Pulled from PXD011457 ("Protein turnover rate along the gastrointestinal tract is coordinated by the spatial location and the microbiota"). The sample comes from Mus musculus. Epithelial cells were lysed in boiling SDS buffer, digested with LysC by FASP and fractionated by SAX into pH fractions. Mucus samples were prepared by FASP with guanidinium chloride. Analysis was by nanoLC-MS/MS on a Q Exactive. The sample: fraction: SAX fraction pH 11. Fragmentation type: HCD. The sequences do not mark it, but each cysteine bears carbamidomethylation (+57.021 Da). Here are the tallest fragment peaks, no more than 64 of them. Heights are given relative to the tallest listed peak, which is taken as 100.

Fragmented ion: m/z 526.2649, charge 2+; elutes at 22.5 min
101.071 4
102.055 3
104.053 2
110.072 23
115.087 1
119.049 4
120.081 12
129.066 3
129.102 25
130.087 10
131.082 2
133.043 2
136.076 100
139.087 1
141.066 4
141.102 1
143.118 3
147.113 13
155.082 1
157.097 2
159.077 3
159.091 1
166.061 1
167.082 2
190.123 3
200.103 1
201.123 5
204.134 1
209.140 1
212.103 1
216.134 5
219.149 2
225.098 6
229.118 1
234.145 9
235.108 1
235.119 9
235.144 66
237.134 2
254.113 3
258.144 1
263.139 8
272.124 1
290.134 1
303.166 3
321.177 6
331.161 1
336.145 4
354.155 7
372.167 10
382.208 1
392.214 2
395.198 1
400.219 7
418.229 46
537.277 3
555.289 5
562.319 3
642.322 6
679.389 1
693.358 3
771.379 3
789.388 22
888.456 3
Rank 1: YVFSHPSSK
Confidence in the match: 0.99
Mods: none | Mass error: +1.7 ppm | Matched intensity: 84% | Backbone bonds with an ion: 8 of 8 | Protein: Baculoviral IAP repeat-containing protein 1a (Naip1, Q9QWK5) | Protein's organism: Mus musculus | Observed mass: 1050.515 Da | Order not fixed by the main ion series: none
Ions assigned:
ion	m/z
y1 +K	147.113
y2 +S	234.145
y3 +S	321.177
y4 +P	418.229
y5 +H	555.289
y6 +S	642.322
y7 +F	789.388
y7 2+	395.198
y8 +V	888.456
b2 +YV	263.139
y1-H2O	129.102
y1-NH3	130.087
y2-H2O	216.134
y3-H2O	303.166
y4-H2O	400.219
y5-H2O	537.277
y7-H2O	771.379
a2	235.144
a3	382.208
SH internal	225.098
FS internal	235.108
HP internal	235.119
PSS-H2O internal	254.113
PSS internal	272.124
FSH-H2O internal	354.155
FSH internal	372.167
immonium H	110.072
immonium F	120.081
immonium Y	136.076